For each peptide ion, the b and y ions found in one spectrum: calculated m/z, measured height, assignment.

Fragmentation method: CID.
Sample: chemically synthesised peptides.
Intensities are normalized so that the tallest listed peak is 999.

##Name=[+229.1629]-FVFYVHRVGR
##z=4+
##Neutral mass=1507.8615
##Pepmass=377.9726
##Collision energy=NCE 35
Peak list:
175.119; 10 y1 / 241.817; 40 y6+++ / 244.159; 30 y4++ /
312.688; 240 y5++ / 345.195; 230 y8+++ / 362.222; 360 y6++ /
443.754; 999 y7++ / 476.307; 410 b2 / 487.310; 30 y4 /
511.787; 10 b6++ / 517.288; 230 y8++ / 623.375; 130 b3 /
624.369; 60 y5 / 786.439; 20 b4
$$$$

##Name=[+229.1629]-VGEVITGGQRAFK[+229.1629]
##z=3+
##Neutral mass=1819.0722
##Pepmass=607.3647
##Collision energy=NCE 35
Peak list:
188.642; 22 y1++ / 329.239; 217 b1 / 376.276; 413 y1 /
386.260; 87 b2 / 439.774; 43 y5++ / 468.285; 65 y6++ /
496.796; 152 y7++ / 515.303; 521 b3 / 523.344; 500 y2 /
547.319; 130 y8++ / 594.381; 586 y3 / 614.371; 803 b4 /
649.375; 87 b11++ / 653.396; 521 y10++ / 717.917; 152 y11++ /
722.909; 109 b12++ / 727.455; 434 b5 / 746.428; 999 y12++ /
828.503; 217 b6 / 885.524; 87 b7 / 942.546; 87 b8 /
992.584; 43 y7 / 1070.604; 43 b9 / 1093.632; 65 y8 /
1206.716; 43 y9
$$$$

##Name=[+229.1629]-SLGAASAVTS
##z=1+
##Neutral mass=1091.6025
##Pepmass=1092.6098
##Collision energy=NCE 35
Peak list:
317.202; 10 b1 / 430.286; 50 b2 / 487.308; 90 b3 /
558.345; 160 b4 / 629.382; 260 b5 / 716.414; 340 b6 /
787.451; 599 b7 / 886.520; 999 b8 / 987.567; 549 b9
$$$$

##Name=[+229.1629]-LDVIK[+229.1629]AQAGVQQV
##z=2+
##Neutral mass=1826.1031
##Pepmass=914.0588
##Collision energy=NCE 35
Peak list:
343.254; 50 b1 / 374.203; 10 y3 / 458.281; 280 b2 /
530.293; 80 y5 / 549.868; 50 b6++ / 557.350; 110 b3 /
601.330; 70 y6 / 613.897; 270 b7++ / 635.888; 40 y10++ /
649.416; 270 b8++ / 670.434; 120 b4 / 677.927; 380 b9++ /
685.422; 10 y11++ / 727.461; 539 b10++ / 729.389; 30 y7 /
791.490; 999 b11++ / 800.426; 240 y8 / 855.519; 999 b12++ /
1027.692; 140 b5 / 1098.729; 110 b6 / 1157.684; 120 y9 /
1226.787; 140 b7 / 1270.768; 70 y10 / 1297.824; 110 b8 /
1354.846; 50 b9 / 1369.836; 110 y11 / 1453.914; 120 b10 /
1484.863; 30 y12 / 1581.973; 20 b11
$$$$

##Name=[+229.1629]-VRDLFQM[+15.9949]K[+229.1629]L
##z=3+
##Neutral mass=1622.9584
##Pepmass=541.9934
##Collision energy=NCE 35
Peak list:
300.687; 999 b3++ / 489.360; 500 y2 / 494.793; 500 b6++
$$$$

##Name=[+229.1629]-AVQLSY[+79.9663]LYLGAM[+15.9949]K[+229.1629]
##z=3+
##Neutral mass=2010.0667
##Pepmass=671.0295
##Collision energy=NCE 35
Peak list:
262.159; 30 y2++ / 297.678; 40 y3++ / 301.207; 30 b1 /
326.189; 60 y4++ / 376.276; 490 y1 / 382.731; 170 y5++ /
400.276; 30 b2 / 464.262; 70 y6++ / 520.804; 50 y7++ /
523.311; 280 y2 / 528.334; 60 b3 / 594.348; 180 y3 /
641.418; 170 b4 / 642.319; 330 y8++ / 651.370; 999 y4 /
685.835; 30 y9++ / 728.450; 30 b5 / 764.454; 120 y5 /
806.406; 20 y11++ / 855.941; 10 y12++ / 927.517; 40 y6 /
971.480; 90 b6 / 1084.564; 270 b7 / 1247.627; 130 b8 /
1360.712; 50 b9 / 1417.733; 10 b10
$$$$

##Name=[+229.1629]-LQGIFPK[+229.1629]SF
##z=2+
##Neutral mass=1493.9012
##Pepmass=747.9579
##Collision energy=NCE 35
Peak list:
343.254; 330 b1 / 427.752; 10 y5++ / 471.313; 340 b2 /
528.334; 350 b3 / 610.376; 60 y3 / 621.902; 340 b7++ /
641.418; 579 b4 / 665.418; 350 b8++ / 707.429; 999 y4 /
788.487; 639 b5 / 854.497; 709 y5 / 885.540; 10 b6 /
967.581; 110 y6 / 1024.603; 470 y7 / 1152.661; 320 y8
$$$$

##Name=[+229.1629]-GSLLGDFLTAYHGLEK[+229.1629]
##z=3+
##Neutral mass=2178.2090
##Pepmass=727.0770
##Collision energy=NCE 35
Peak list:
374.224; 10 b2 / 376.276; 180 y1 / 406.745; 180 y5++ /
487.308; 90 b3 / 488.277; 90 y6++ / 505.318; 220 y2 /
523.795; 40 y7++ / 574.319; 80 y8++ / 600.392; 110 b4 /
618.402; 200 y3 / 630.861; 40 y9++ / 657.413; 70 b5 /
675.424; 999 y4 / 704.395; 260 y10++ / 752.904; 170 b12++ /
772.440; 529 b6 / 781.414; 290 b13++ / 790.420; 40 y12++ /
812.483; 440 y5 / 837.956; 130 b14++ / 846.962; 40 y13++ /
902.478; 170 b15++ / 903.504; 70 y14++ / 919.509; 230 b7 /
947.020; 10 y15++ / 975.546; 200 y6 / 1032.593; 100 b8 /
1046.583; 60 y7 / 1133.640; 50 b9 / 1147.631; 40 y8 /
1204.677; 110 b10 / 1367.741; 210 b11
$$$$

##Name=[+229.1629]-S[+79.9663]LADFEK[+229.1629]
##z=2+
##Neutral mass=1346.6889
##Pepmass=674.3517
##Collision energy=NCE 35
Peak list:
376.276; 579 y1 / 384.210; 40 y4++ / 397.169; 120 b1 /
419.729; 20 y5++ / 476.271; 100 y6++ / 505.318; 150 y2 /
510.253; 200 b2 / 581.290; 629 b3 / 652.387; 999 y3 /
696.317; 320 b4 / 767.414; 220 y4 / 838.451; 190 y5 /
843.385; 80 b5 / 951.535; 210 y6 / 972.428; 190 b6
$$$$